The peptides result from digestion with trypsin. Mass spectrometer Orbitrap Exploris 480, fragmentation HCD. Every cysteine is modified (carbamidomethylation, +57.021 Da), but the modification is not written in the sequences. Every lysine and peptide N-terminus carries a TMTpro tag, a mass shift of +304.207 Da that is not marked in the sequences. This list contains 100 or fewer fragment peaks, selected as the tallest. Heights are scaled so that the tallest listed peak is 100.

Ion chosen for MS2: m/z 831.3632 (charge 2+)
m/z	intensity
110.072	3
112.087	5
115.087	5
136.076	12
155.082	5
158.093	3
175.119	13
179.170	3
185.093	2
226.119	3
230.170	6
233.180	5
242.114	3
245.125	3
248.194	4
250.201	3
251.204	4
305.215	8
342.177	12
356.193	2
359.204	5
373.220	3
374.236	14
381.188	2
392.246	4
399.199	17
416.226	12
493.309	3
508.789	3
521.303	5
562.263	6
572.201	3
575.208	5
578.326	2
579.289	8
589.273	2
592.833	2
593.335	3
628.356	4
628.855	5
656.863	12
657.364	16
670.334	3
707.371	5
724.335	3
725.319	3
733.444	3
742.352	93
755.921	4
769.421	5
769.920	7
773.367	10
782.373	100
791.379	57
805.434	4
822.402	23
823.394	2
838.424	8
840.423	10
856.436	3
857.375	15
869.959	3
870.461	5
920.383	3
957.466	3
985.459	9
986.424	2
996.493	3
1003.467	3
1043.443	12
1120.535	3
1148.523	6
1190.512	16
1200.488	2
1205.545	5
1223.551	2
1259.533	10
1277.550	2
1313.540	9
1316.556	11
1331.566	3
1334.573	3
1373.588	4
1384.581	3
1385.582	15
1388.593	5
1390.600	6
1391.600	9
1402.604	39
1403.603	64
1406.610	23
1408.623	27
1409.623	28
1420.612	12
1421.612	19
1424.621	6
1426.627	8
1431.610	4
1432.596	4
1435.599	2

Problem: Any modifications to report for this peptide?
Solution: Yes, phosphorylation on S1.

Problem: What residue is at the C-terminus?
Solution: Arginine, symbol R.

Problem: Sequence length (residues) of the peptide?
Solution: Length: 11 residues.

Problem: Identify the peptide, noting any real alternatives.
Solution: S(ph)FGEDYYGPSR, 99%

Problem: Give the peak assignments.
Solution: imm. R-NH3 at 112.087, imm. Y at 136.076, y1-NH3 at 158.093, y1 at 175.119, internal-GPS at 242.114, y2-NH3 at 245.125, whole tag at 305.215, y3-NH3 at 342.177, y3 at 359.204, y4-NH3 at 399.199, y4 at 416.226, b2-H3PO4 at 521.303, y5-NH3 at 562.263, b3-H3PO4 at 578.326, y5 at 579.289, b4-H3PO4 at 707.371, y6-H2O at 724.335, y6-NH3 at 725.319, y6 at 742.352, p-H3PO4^2+ at 782.373, b5-H3PO4 at 822.402, y7 at 857.375, b6-H3PO4 at 985.459, y8 at 986.424, y9 at 1043.443, b7-H3PO4 at 1148.523, y10 at 1190.512, b8-H3PO4 at 1205.545

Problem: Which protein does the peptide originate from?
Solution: Dual specificity protein kinase CLK3 (CLK3, P49761), residues 78 to 88.

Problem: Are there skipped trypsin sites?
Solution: No missed sites.

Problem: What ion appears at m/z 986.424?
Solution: At m/z 986.424 the ion is y8, which denotes the last 8 residues (EDYYGPSR), charge 1+.

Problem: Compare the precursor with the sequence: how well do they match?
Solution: Using the theoretical m/z of 831.3620, one obtains an error of +1.4 ppm.